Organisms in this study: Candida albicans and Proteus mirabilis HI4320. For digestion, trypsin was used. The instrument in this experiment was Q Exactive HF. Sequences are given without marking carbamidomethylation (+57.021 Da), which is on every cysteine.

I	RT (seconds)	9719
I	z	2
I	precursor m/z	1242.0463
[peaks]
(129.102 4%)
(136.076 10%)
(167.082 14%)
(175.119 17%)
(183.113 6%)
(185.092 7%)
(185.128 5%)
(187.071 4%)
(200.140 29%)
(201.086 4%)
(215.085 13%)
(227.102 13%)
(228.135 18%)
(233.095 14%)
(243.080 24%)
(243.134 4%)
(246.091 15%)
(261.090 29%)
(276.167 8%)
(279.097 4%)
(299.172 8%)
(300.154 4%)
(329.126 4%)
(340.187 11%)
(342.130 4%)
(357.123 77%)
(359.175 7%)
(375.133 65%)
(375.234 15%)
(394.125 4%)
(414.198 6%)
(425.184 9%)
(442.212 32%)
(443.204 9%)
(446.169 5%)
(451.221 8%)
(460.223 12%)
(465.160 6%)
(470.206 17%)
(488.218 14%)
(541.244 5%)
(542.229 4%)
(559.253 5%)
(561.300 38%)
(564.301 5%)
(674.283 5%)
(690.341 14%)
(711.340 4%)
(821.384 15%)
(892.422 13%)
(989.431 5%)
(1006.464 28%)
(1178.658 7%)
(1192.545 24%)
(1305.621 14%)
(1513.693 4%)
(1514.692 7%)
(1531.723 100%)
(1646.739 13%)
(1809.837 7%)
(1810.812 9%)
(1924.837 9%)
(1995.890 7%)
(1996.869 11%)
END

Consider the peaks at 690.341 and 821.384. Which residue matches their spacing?
The spacing comes out at 131.043. That corresponds to methionine (M), residue mass 131.040.

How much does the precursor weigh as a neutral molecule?
Mass (neutral) 2482.078 Da, computed as (m/z − 1.00728) × 2.

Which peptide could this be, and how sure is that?
EMNIADYDPELWNAMEGEVTR 99%

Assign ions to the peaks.
136.076	Y immonium
175.119	y1
185.128	internal IA
187.071	internal AD
200.140	internal NI-28
227.102	internal PE
228.135	internal NI
233.095	a2
243.080	b2-18
243.134	internal EL
246.091	internal MN
261.090	b2
276.167	y2
279.097	internal DY
299.172	internal NIA
300.154	internal IAD
340.187	internal PEL
342.130	internal DPE
357.123	b3-18
359.175	internal MNI
375.133	b3
375.234	y3
394.125	internal DYD
414.198	internal NIAD
446.169	internal NAME
460.223	a4
465.160	internal ADYD
470.206	b4-18
488.218	b4
541.244	b5-18
542.229	b5-17
559.253	b5
561.300	y5
674.283	b6
690.341	y6
821.384	y7
892.422	y8
989.431	y9-17
1006.464	y9
1192.545	y10
1305.621	y11
1514.692	y13-17
1531.723	y13
1646.739	y14
1924.837	y16
1995.890	y17

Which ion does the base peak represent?
That peak, m/z 1531.723, is y13: the last 13 residues (PELWNAMEGEVTR), charge 1+.

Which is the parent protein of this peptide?
Serine hydroxymethyltransferase (glyA, B4EZV5, Proteus mirabilis), residues 5 to 25.

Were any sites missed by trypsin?
It has none.